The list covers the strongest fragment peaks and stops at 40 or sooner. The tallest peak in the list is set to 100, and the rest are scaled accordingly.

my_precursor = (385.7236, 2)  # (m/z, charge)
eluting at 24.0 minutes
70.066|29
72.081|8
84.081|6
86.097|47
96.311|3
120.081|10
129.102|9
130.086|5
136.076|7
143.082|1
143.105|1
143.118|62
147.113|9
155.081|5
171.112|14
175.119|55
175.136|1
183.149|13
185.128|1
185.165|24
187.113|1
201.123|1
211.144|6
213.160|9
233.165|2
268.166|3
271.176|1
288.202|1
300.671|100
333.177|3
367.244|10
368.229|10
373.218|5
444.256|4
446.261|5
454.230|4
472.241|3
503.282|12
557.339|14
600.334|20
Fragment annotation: 147.113 y1; 333.177 y3; 446.261 y4; 503.282 y5; 600.334 y6; 300.671 y6^2; 171.112 b2; 268.166 b3; 129.102 y1-18; 130.086 y1-17; 143.118 a2; 155.081 PG internal; 183.149 LP-28 internal; 211.144 LP internal; 454.230 PGLGE internal; 70.066 immonium P; 84.081 immonium K-17; 86.097 immonium L/I
ID: GLPGLGEK (high)
Elemental formula: C34H59N9O11 | Theoretical neutral mass: 769.4334 Da | Precursor error: -1.0 ppm | Intensity explained: 67% | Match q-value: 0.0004 | From protein: Uncharacterized protein (PSYICH_LOCUS2365, A0A9P0CK82) | Location: 119-126

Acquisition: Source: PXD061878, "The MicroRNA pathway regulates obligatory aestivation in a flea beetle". Taxon: Psylliodes chrysocephalus. The sample: material: whole body, adult females (pool of 4). The digestion used trypsin. MS instrument: Q Exactive | fragmentation: HCD.